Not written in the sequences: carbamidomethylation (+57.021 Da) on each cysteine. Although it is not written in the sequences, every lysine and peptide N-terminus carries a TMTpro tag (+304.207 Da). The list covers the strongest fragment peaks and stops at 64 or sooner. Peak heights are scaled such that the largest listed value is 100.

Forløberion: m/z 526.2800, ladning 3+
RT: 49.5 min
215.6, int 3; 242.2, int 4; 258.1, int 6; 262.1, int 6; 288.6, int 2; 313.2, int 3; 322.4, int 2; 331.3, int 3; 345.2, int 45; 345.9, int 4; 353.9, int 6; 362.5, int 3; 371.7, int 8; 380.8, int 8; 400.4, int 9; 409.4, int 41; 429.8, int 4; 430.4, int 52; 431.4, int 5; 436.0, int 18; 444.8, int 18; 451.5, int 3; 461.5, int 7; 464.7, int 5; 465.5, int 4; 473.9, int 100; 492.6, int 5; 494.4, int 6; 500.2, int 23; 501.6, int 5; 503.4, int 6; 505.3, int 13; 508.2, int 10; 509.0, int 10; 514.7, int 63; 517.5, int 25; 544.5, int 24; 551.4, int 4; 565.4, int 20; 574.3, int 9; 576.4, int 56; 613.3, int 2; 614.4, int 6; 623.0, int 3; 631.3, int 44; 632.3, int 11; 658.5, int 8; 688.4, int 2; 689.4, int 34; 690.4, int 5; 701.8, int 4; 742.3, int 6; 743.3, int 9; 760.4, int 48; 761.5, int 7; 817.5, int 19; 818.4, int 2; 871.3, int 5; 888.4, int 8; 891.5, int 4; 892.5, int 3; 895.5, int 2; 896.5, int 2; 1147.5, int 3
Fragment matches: 262.1 [y2 +SR] | 430.4 [y4 +PA] | 544.5 [y5 +N] | 631.3 [y6 +S] | 760.4 [y7 +E] | 380.8 [y7²⁺] | 888.4 [y8 +Q] | 444.8 [y8²⁺] | 576.4 [b3 +GVD] | 689.4 [b4 +L] | 817.5 [b5 +Q] | 409.4 [b5²⁺] | 473.9 [b6²⁺ +E] | 517.5 [b7²⁺ +S] | 1147.5 [b8 +N] | 574.3 [b8²⁺] | 623.0 [b9²⁺ +P] | 658.5 [b10²⁺ +A] | 613.3 [y6-H2O] | 743.3 [y7-NH3] | 371.7 [y7-H2O²⁺] | 436.0 [y8-H2O²⁺] | 565.4 [b8-H2O²⁺] | 431.4 [y4 isotope] | 632.3 [y6 isotope] | 690.4 [b4 isotope] | 761.5 [y7 isotope] | 818.4 [b5 isotope]
Sequence: GVDLQESNPASR
Assignment confidence: 0.99
PTMs: only the fixed ones | Elemental formula: C59[13C]7H110N18[15N]2O24 | Theoretical neutral mass: 1575.8177 Da | Explained intensity: 67% | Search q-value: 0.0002 | From protein: Ras-related protein Rab-5C (Rab5c, P35278) | Position in protein: 199-210 | Stretches of unproven order: G1-D3, S11-R12

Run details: Sample: Mus musculus. Sample details: material: retina; mixed conditions: nine mouse strains at 4, 12 and 18 months, both sexes, plus pooled carrier channel. Proteins were digested with trypsin. Acquisition: CID on Orbitrap Eclipse. Fragment tolerance: 0.5 m/z.